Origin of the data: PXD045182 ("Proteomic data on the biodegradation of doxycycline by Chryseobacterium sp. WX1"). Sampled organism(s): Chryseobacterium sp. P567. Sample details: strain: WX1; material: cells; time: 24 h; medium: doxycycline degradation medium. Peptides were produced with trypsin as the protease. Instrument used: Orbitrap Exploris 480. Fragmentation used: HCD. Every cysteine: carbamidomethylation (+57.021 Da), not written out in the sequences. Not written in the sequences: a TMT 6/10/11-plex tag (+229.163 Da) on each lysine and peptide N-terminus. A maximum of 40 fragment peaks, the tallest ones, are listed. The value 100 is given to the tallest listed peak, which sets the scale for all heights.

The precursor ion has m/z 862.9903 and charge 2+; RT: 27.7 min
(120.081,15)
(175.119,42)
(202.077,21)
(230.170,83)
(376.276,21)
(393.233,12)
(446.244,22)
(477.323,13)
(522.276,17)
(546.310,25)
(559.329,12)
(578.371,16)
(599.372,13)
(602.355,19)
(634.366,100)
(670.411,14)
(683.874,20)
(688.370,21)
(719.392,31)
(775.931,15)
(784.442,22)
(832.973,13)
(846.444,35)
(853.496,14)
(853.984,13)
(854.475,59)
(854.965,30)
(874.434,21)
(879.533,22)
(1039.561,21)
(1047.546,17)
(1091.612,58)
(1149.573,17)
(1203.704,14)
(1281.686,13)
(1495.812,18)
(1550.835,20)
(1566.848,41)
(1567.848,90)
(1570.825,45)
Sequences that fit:
1) YEKPDFQAIR	high
PTMs: only the fixed ones
Chemical formula: C74[13C]8H127N17[15N]2O21
Calculated monoisotopic mass: 1723.9663 Da
Precursor mass error: -0.1 ppm
Matched intensity: 52%
Residues whose order the peaks leave open: P4-D5, F6-Q7
Fragment matches:
* 175.119 = y1
* 634.366 = y5
* 846.444 = y7
* 1203.704 = y8
* 602.355 = y8++
* 393.233 = b1
* 522.276 = b2
* 879.533 = b3
* 1091.612 = b5
* 546.310 = b5++
* 683.874 = b7++
* 719.392 = b8++
* 775.931 = b9++
* 853.984 = p-H2O++
* 854.475 = p-NH3++
* 120.081 = immonium F
* 230.170 = cleaved tag